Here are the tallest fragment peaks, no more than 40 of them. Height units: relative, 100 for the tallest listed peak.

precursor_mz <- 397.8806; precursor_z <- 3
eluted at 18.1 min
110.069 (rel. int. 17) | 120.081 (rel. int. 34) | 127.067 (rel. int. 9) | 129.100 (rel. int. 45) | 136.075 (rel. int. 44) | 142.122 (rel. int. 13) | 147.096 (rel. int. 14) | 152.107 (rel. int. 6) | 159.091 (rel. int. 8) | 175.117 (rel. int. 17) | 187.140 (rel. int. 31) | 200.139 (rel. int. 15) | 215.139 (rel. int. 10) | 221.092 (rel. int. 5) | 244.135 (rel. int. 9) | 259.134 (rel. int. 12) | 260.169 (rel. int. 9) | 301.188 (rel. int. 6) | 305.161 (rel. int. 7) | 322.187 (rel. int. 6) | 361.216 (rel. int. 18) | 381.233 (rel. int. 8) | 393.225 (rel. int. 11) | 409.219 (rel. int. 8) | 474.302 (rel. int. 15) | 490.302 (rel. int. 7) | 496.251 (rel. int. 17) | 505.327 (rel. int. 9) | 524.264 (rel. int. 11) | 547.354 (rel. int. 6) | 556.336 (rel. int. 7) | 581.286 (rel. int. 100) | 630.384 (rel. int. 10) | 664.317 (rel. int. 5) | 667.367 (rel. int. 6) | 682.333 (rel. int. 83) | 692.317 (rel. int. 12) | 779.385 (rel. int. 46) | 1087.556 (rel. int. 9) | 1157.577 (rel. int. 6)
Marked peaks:
175.117 → y1 +R
322.187 → y2 +F
409.219 → y3 +S
496.251 → y4 +S
682.333 → y5 +W
779.385 → y6 +P
305.161 → y2-NH3
664.317 → y5-H2O
200.139 → a2
120.081 → F immonium
159.091 → W immonium
Rank 1: NIGKPWSSFR
Estimated confidence: 99%
Not ruled out: none found
Modifications: none
Error: +0.3 ppm
Intensity explained: 35%
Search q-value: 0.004

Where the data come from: The digesting enzyme was trypsin.